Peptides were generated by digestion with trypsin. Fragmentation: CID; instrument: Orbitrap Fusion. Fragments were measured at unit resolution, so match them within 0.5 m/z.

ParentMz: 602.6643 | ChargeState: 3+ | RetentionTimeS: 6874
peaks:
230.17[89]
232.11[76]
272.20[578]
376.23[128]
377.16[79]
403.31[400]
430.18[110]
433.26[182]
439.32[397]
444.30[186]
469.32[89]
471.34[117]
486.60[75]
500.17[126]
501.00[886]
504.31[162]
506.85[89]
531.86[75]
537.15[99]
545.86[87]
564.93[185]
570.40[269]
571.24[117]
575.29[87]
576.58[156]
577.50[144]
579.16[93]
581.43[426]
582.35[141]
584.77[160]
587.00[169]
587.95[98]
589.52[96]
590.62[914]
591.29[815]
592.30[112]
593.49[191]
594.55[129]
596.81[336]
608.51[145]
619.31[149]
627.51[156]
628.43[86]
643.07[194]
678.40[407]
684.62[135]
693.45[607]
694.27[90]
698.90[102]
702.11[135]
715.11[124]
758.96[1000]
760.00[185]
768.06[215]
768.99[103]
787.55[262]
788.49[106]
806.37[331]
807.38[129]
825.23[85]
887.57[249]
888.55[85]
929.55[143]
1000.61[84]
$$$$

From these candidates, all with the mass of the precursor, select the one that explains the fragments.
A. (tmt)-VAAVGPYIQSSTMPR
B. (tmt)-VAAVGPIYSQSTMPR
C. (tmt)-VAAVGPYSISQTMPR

A; (tmt)-VAAVGPYIQSSTMPR.

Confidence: 99%
Matched peaks:
272.20	y2
403.31	y3
444.30	b7 2+
471.34	b3
501.00	b8 2+
504.31	y4
564.93	b9 2+
570.40	b4
571.24	b4 iso1
590.62	y10 2+
591.29	y5
592.30	y5 iso1
596.81	precursor-H2O 3+
608.51	b10 2+
627.51	b5
643.07	b11-H2O 2+
678.40	y6
693.45	b12-H2O 2+
758.96	b13-H2O 2+
768.06	b13 2+
806.37	y7
807.38	y7 iso1
887.57	b7
888.55	b7 iso1
1000.61	b8